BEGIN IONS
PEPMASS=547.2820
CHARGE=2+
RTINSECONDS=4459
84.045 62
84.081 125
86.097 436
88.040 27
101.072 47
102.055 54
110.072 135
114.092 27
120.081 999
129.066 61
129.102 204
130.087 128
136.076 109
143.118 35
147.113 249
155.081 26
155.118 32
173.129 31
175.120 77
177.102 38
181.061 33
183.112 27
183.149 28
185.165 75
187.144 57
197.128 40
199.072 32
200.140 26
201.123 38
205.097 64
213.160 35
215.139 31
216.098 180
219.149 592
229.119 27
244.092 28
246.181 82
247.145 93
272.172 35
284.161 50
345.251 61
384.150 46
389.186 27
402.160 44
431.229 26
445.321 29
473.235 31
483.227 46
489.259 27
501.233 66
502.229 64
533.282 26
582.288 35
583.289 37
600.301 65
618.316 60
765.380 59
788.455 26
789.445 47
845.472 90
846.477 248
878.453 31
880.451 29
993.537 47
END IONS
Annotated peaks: y1 +K = 147.113, y2 +V = 246.181, y5 +EEN = 618.316, y6 +F = 765.380, y7 +L = 878.453, b2 +TN = 216.098, y1-H2O = 129.102, y1-NH3 = 130.087, y5-H2O = 600.301, y7-NH3²⁺ = 431.229, b2-NH3 = 199.072, internal-EN = 244.092, imm E-H2O = 84.045, imm K-NH3 = 84.081, imm L/I = 86.097, imm E = 102.055, imm F = 120.081
Top hit: TNLFEENVK 0.99
Modifications: none
Share of listed intensity explained: 49%
Backbone bonds with an ion: 5 of 8
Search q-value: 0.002
Residues the ladder does not order: T1-N2, E5-N7

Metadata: Species in the dataset: Caenorhabditis elegans and Homo sapiens. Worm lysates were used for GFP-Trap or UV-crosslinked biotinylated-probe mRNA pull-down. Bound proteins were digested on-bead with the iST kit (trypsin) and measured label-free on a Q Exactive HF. The peptides result from digestion with trypsin. Fragmentation: HCD; instrument: Q Exactive HF.